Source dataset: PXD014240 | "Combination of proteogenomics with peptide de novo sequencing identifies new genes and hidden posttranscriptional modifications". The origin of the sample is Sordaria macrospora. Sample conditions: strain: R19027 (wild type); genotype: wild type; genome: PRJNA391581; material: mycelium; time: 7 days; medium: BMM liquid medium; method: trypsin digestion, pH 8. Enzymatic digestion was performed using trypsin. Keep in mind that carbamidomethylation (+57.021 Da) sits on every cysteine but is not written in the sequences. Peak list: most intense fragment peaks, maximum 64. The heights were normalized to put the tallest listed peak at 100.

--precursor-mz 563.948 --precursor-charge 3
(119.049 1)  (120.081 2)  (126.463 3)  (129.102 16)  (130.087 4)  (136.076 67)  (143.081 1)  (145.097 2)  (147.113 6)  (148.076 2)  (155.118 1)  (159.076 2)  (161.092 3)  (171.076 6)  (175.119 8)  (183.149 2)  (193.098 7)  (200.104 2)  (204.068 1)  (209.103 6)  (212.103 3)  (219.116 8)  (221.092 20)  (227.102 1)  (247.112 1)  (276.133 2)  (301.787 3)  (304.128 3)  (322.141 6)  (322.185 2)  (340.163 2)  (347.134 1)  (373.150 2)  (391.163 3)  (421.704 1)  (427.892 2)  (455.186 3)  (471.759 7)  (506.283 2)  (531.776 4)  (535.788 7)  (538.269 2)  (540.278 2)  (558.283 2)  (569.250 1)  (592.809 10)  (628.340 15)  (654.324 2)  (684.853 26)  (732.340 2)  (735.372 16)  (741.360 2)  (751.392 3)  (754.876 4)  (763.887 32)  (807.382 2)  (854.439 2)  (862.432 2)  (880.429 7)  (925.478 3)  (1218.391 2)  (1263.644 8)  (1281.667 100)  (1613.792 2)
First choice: YGTSPNQASRPPTASR
Estimated confidence: very strong, 99%
Alternative assignments: -
Modifications: none | Chemical formula: C70H112N24O25 | Intensity explained: 74% | Bond coverage: 9 of 15 | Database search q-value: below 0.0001 | Protein's organism: Sordaria macrospora | Residues the ladder does not order: A8-R10, P11-S15
Interpreted peaks: 136.076 -> imm(Y); 159.076 -> internal GT; 175.119 -> y1; 193.098 -> a2; 200.104 -> internal QA; 212.103 -> internal PN; 221.092 -> b2; 304.128 -> b3-18; 322.141 -> b3; 340.163 -> internal PNQ; 391.163 -> b4-18; 471.759 -> y9(2+); 535.788 -> y10(2+); 592.809 -> y11(2+); 628.340 -> y6; 684.853 -> y13(2+); 735.372 -> y14(2+); 754.876 -> y15-18(2+); 763.887 -> y15(2+); 854.439 -> y8-17; 925.478 -> y9-17; 1263.644 -> y12-18; 1281.667 -> y12